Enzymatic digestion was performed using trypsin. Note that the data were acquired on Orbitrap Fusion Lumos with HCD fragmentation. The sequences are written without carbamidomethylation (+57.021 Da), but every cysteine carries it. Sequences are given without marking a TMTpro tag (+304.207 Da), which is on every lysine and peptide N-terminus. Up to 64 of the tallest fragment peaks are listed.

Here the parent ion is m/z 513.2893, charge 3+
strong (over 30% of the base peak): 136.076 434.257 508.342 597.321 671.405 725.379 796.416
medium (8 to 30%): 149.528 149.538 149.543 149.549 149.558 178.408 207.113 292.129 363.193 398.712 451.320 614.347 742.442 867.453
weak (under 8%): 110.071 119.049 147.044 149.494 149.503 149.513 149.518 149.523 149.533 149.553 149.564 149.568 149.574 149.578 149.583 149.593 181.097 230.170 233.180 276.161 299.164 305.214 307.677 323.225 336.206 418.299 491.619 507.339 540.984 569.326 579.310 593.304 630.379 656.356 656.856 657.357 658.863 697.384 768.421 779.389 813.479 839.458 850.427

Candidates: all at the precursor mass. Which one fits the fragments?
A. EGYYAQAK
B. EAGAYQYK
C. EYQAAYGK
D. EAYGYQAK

Which one? C, EYQAAYGK. The b and y ions that match come to 2 for A, 4 for B, 11 for C and 4 for D.

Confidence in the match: 99%
What each peak is:
| m/z | ion |
|---|---|
| 451.320 | y1+ |
| 508.342 | y2+ |
| 671.405 | y3+ |
| 336.206 | y3++ |
| 742.442 | y4+ |
| 813.479 | y5+ |
| 434.257 | b1+ |
| 597.321 | b2+ |
| 725.379 | b3+ |
| 796.416 | b4+ |
| 867.453 | b5+ |
| 579.310 | b2-H2O+ |
| 779.389 | b4-NH3+ |
| 850.427 | b5-NH3+ |
| 569.326 | a2+ |
| 697.384 | a3+ |
| 768.421 | a4+ |
| 839.458 | a5+ |
| 292.129 | internal YQ |
| 136.076 | Imm-Y |
| 305.214 | intact tag |